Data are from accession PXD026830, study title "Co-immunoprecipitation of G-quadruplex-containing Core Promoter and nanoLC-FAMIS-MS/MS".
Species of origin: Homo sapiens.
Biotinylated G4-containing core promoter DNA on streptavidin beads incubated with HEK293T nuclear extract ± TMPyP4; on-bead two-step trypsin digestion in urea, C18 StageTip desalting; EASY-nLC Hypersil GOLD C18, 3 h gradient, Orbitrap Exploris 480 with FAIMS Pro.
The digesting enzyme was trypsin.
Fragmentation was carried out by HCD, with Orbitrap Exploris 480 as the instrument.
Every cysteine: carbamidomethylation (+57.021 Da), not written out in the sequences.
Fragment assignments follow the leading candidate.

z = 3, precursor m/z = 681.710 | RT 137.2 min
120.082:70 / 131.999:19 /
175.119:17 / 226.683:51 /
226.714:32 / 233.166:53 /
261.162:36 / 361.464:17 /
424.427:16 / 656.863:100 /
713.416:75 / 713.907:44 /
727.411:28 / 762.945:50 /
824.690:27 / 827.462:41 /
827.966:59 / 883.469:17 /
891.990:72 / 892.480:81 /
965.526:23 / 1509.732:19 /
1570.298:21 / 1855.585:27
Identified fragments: 175.119: y1, 727.411: y7, 656.863: y12(2+), 713.416: y13(2+), 762.945: y14(2+), 827.462: y15(2+), 891.990: y16(2+), 965.526: y17(2+), 261.162: b2, 883.469: y16-NH3(2+), 233.166: a2, 120.082: Imm-F, 827.966: y15(2+)+i
First choice: LFEEVLGVICRPAAEALR, probability 0.90
PTMs: only the fixed ones | Elemental formula: C91H151N25O26S | Monoisotopic mass: 2042.0983 Da | Explained intensity: 64% | Bond coverage: 8 of 17 | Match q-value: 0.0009 | Source protein: Unhealthy ribosome biogenesis protein 2 homolog (URB2, Q14146) | Location: 469-486 | Organism: Homo sapiens | Neutral mass: 2042.108 Da